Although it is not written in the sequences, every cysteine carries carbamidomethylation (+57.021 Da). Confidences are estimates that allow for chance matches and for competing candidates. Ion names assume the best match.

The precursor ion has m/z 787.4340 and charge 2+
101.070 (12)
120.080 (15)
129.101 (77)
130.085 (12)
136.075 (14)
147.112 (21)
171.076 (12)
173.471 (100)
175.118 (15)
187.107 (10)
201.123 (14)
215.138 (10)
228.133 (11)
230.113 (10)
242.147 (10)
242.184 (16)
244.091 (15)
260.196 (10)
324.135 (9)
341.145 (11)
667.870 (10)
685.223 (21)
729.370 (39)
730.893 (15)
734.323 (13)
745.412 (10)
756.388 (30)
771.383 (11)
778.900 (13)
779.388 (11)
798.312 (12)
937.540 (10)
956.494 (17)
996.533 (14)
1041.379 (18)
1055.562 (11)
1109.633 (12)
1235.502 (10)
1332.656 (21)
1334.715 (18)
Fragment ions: {"y1 +K": 147.112, "y2 +L": 260.196, "y6": 729.370, "y8 +NL": 956.494, "y9 +V": 1055.562, "y11 +NY": 1332.656, "y12++ +K": 730.893, "b2 +LK": 242.184, "y1-H2O": 129.101, "y1-NH3": 130.085, "int PDQ": 341.145, "Imm-Q": 101.070, "Imm-Y": 136.075}
Candidate sequences:
1. LKNYVNLPDQELK	99%
Mods: none; Formula: C71H116N18O22; Explained intensity: 38%; Backbone bonds with an ion: 7 of 12; Protein: Collagen alpha-3(VI) chain-like protein (ROHU_018803, A0A498NB91); Position in protein: 811-823; Neutral mass: 1572.853 Da

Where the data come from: The sample is from Labeo rohita. Experimental condition: material: intestine tissue; treatment: vehicle (PBS injection); time: 48 hours post infection. The proteins had been digested by trypsin. Which instrument and fragmentation? Orbitrap Fusion and HCD.